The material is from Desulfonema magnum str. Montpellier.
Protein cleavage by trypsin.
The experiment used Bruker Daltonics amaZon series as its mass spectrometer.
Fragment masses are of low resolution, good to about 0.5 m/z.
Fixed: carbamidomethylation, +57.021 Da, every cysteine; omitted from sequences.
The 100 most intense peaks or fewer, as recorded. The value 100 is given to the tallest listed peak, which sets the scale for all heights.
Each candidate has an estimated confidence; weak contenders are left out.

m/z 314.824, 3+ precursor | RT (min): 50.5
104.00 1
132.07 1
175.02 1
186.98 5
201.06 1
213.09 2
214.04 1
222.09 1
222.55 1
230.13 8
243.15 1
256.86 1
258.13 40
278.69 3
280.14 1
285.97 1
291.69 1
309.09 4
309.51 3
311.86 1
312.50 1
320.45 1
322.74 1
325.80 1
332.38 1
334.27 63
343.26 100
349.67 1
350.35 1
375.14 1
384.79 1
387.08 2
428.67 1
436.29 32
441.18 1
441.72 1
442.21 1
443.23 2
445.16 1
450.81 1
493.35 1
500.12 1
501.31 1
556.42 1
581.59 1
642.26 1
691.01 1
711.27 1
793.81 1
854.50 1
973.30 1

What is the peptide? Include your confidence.
  AWEIMHR | 0.99

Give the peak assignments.
278.69 = y4++ | 343.26 = y5++ | 436.29 = y6++ | 258.13 = b2 | 334.27 = y5-H2O++ | 230.13 = a2 | 309.09 = precursor-H2O+++